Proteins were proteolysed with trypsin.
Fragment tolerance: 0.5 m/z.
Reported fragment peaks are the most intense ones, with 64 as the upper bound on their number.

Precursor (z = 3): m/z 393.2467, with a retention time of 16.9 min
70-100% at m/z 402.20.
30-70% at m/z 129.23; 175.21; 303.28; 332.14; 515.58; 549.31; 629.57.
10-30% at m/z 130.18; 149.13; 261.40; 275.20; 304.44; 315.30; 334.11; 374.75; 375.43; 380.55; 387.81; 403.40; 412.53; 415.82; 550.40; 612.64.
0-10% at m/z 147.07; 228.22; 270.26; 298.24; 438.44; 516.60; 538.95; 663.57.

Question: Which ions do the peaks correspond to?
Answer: y1 +R at 175.21, y2 +K at 303.28, y3 +V at 402.20, y4 +L at 515.58, y5 +N at 629.57, y5(2+) at 315.30, b2 +LR at 270.26, b4 +AA at 412.53, b5 +H at 549.31, b5(2+) at 275.20, b6 +N at 663.57, b6(2+) at 332.14, b8(2+) +LV at 438.44, y3+i at 403.40, y4+i at 516.60, b5+i at 550.40

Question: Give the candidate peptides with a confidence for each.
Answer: LRAAHNLVKR, near certain, 99%

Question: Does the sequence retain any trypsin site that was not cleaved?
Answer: The enzyme failed to cut after R2 and K9, giving a count of 2.